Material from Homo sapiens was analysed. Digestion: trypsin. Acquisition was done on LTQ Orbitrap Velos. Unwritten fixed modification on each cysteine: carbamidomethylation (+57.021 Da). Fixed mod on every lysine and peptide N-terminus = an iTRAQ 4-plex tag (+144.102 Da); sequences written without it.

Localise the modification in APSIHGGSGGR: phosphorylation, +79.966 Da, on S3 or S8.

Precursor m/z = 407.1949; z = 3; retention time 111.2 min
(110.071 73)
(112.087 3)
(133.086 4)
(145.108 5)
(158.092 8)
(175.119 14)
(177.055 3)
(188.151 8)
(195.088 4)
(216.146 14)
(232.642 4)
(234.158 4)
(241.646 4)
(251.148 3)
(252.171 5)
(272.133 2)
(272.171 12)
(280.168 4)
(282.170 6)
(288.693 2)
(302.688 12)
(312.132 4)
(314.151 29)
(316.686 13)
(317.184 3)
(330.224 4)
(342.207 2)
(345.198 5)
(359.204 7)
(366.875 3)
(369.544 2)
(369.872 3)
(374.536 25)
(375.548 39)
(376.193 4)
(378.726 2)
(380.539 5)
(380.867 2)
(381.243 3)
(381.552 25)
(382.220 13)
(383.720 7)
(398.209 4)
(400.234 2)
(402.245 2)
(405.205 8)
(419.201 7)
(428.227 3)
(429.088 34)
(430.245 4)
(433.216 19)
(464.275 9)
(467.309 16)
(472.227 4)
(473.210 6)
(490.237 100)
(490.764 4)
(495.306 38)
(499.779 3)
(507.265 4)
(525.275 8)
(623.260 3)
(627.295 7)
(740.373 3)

The ions y7++ at 314.151, y5 at 433.216 and y6 at 490.237 fit S3 and not S8. S3 bears the modification, and the peptide is APS[+79.9663]IHGGSGGR.

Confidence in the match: 99%
Interpreted peaks:
y6: 490.237
imm(H): 110.071
b4-H3PO4: 495.306
y7++: 314.151
precursor-H3PO4+++: 374.536
y5: 433.216
b1: 216.146
y1: 175.119
b3-H3PO4: 382.220
b5-H3PO4++: 316.686
y1-NH3: 158.092
a1: 188.151
y9-H3PO4++: 405.205
y7: 627.295
y6-NH3: 473.210
whole tag: 145.108
b6-H3PO4++: 345.198
y4: 376.193
y6-H2O: 472.227
internal HG: 195.088
b5-H3PO4++ 13C: 317.184
y8: 740.373
internal IH: 251.148
imm(R-NH3): 112.087
y3-NH3: 272.133